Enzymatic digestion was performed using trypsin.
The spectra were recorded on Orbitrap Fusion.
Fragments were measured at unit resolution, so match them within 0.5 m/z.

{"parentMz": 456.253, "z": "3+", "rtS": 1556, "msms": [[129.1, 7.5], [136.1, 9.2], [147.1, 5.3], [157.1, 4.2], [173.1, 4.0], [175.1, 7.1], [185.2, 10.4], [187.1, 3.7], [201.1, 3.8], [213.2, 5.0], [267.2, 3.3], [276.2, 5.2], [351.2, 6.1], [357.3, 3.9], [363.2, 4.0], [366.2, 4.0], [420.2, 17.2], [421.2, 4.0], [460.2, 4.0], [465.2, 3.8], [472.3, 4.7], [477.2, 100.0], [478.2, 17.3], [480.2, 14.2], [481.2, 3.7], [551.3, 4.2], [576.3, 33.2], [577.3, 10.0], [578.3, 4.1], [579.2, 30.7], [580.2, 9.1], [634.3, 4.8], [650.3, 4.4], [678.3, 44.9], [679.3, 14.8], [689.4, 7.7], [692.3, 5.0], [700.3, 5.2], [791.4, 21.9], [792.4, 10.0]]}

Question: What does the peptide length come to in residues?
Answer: 14 residues.

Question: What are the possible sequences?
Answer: GGVHEVVLVGGSTR
Estimated probability: 0.99

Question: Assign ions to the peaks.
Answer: y5 477.2, b7 678.3, y6 576.3, b6 579.2, b8 791.4, y5+i 478.2, y4 420.2, b7+i 679.3, b5 480.2, b8+i 792.4, b6+i 580.2, y7 689.4, y1 175.1, b4 351.2, y2 276.2, y1-H2O 157.1, a6 551.3, y5-NH3 460.2, y3 363.2, y4+i 421.2, b10-H2O^2 465.2, b5+i 481.2

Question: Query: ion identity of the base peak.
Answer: The peak at m/z 477.2 is y5: the last 5 residues (GGSTR), charge 1+.

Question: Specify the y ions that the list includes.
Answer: y1, y2, y3, y4, y5, y6 and y7.